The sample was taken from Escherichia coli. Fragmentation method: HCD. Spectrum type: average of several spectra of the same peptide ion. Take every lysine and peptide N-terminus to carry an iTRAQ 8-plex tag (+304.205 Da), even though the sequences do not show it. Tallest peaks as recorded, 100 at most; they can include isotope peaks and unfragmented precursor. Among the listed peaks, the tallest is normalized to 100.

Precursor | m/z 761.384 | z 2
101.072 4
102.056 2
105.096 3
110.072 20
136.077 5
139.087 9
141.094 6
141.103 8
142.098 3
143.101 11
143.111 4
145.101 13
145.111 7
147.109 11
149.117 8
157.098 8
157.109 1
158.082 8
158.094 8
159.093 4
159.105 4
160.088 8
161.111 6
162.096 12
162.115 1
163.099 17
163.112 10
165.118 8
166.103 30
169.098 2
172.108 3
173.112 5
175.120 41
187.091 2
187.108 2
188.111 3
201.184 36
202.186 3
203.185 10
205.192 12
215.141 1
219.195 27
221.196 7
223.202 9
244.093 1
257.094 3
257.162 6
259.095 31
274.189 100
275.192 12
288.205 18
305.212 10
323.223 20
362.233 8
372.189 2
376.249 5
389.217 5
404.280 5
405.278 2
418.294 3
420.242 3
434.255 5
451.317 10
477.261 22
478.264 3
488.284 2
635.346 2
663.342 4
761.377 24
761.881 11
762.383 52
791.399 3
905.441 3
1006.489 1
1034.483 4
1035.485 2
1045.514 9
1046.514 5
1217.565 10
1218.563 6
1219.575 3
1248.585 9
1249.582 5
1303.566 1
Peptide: GDWQNEVN[Deamidated]VR (confidence 99%)
Elemental formula: C58[13C]7H100N19[15N]O22; Intensity explained: 37%; Bonds covered: 9 of 9; Protein match: Formate acetyltransferase 1 (pflB, P09373); Location: 18-27; Organism: Escherichia coli
Explained peaks: 101.07 Imm-Q | 102.06 Imm-E | 157.11 y1-H2O | 158.09 y1-NH3 | 159.09 Imm-W | 175.12 y1 | 257.16 y2-NH3 | 274.19 y2 | 275.19 y2+i | 305.21 whole tag | 362.23 b1 | 372.19 y3-NH3 | 389.22 y3 | 477.26 b2 | 478.26 b2+i | 488.28 y4 | 635.35 a3 | 663.34 b3 | 761.38 precursor^2 | 761.88 precursor^2+i | 791.40 b4 | 905.44 b5 | 1006.49 a6 | 1034.48 b6 | 1035.49 b6+i | 1045.51 y8 | 1046.51 y8+i | 1248.59 b8 | 1249.58 b8+i